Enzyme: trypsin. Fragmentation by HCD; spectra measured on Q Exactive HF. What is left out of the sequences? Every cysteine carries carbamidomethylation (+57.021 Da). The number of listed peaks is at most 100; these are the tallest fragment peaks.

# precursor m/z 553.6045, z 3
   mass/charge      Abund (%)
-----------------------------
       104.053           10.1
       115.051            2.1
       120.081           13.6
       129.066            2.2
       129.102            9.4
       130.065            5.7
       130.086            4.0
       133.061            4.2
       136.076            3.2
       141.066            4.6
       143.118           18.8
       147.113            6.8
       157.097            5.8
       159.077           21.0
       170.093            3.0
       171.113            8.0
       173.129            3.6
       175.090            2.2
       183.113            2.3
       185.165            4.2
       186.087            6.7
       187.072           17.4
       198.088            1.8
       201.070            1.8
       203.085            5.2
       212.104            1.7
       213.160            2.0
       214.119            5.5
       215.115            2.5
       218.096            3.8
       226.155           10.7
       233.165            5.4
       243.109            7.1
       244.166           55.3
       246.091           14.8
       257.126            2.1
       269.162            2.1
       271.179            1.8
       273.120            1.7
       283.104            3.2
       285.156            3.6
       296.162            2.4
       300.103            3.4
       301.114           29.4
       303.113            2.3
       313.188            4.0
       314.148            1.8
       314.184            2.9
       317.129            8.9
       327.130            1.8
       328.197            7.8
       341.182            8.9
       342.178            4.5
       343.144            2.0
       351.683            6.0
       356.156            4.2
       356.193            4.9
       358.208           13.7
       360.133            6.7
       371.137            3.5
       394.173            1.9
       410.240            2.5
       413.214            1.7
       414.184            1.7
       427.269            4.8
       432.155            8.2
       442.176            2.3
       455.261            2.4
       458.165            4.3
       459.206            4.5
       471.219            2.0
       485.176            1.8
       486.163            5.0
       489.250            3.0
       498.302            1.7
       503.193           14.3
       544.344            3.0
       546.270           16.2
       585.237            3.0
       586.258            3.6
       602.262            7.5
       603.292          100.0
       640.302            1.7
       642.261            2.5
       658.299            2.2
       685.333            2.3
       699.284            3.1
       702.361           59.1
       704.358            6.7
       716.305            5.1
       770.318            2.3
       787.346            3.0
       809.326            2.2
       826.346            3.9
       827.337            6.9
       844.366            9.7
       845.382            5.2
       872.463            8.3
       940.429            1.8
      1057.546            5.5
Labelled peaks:
147.113,y1
244.166,y2
358.208,y3
489.250,y4
546.270,y5
603.292,y6
702.361,y7
351.683,y7^2
872.463,y9
1057.546,y12
187.072,b2
301.114,b3
432.155,b4
503.193,b5
602.262,b6
716.305,b8
787.346,b9
844.366,b10
129.102,y1-H2O
130.086,y1-NH3
226.155,y2-H2O
341.182,y3-NH3
685.333,y7-NH3
283.104,b3-H2O
486.163,b5-NH3
585.237,b6-NH3
642.261,b7-NH3
699.284,b8-NH3
770.318,b9-NH3
826.346,b10-H2O
827.337,b10-NH3
159.077,a2
273.120,a3
115.051,internal-GG
129.066,internal-GA
143.118,internal-AV-CO
157.097,internal-VG
171.113,internal-AV
175.090,internal-MA-CO
185.165,internal-IV-CO
186.087,internal-AN
203.085,internal-MA
212.104,internal-NP
213.160,internal-IV
214.119,internal-VGG
218.096,internal-NM-CO
243.109,internal-GGAG
246.091,internal-NM
285.156,internal-AVGG
303.113,internal-GMN
317.129,internal-ANM
343.144,internal-MNP
360.133,internal-GGMN
104.053,immonium M
Possible peptides: {"DANMAVGGAGIVGGMNPK": "very strong, 99%"}
Precursor error: +0.0 ppm
Bond coverage: 15 of 17
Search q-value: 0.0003
Order not fixed by the main ion series: D1-A2